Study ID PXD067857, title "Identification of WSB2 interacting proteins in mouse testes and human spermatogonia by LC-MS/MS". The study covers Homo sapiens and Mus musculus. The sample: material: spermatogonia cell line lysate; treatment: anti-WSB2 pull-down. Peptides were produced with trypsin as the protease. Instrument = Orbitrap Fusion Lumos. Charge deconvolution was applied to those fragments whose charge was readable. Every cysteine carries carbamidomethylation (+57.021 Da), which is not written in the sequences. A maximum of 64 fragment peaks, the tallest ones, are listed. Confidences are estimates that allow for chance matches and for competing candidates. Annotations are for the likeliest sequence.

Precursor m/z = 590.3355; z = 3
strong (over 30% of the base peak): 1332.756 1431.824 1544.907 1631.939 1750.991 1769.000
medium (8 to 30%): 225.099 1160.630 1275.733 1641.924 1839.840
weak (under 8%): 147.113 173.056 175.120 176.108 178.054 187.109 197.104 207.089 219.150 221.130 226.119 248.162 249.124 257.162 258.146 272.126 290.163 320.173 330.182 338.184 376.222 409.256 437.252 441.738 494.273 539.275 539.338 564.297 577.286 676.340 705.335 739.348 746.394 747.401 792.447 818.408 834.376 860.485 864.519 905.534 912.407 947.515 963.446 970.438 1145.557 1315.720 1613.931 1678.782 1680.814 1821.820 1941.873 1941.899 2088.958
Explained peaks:
175.120 y1 +R
1275.733 y12
1332.756 y13 +G
1431.824 y14 +V
1544.907 y15 +L
1631.939 y16 +S
225.099 b2 +HS
338.184 b3 +L
437.252 b4 +V
494.273 b5 +G
257.162 y2-17
792.447 y8-17
905.534 y9-17
1315.720 y13-17
1613.931 y16-18
207.089 b2-18
320.173 b3-18
197.104 a2
409.256 a4
1769.000 precursor
226.119 internal PQ
Ranked matches:
#1 HSLVGPQQLGGRPAPVR (tentative, 45%)
#2 HSLVGPQQIGGRPAPVR (tentative, 45%)
Measured neutral mass: 1767.985 Da